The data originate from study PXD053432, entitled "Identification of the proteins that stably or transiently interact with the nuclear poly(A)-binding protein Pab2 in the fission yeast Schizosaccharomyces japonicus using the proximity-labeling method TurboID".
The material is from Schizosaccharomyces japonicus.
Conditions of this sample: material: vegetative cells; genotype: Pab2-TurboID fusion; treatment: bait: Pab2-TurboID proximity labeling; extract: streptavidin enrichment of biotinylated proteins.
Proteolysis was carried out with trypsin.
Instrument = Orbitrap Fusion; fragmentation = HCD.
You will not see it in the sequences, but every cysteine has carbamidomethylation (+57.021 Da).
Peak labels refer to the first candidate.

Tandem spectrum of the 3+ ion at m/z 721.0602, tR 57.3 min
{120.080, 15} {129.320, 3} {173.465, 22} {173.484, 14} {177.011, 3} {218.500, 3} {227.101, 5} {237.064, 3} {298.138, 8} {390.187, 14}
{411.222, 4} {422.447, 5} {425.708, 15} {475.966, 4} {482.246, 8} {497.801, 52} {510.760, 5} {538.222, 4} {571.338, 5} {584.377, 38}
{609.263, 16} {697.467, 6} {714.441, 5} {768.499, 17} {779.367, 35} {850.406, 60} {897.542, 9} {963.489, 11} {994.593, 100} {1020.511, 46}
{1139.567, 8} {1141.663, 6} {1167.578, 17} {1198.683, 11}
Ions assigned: {"y5": 584.377, "y6": 697.467, "y7": 768.499, "y8": 897.542, "y9": 994.593, "y9^2": 497.801, "y10": 1141.663, "y10^2": 571.338, "y11": 1198.683, "b5": 538.222, "b6": 609.263, "b8": 779.367, "b8^2": 390.187, "b9": 850.406, "b9^2": 425.708, "b10": 963.489, "b10^2": 482.246, "b11": 1020.511, "b11^2": 510.760, "b12": 1167.578, "internal PE": 227.101, "internal PEA": 298.138, "internal PEAL": 411.222, "imm. F": 120.080}
Sequences that fit:
1. HEAAEALGALGFPEALPVLQK (99%)
PTMs: none; Molecular formula: C99H157N25O29; Error: +0.4 ppm; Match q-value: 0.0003; Protein match: Deoxyhypusine hydroxylase (mmd1, B6K221); Position in protein: 102-122; Residues whose order the peaks leave open: H1-E5, L7-G8, P17-K21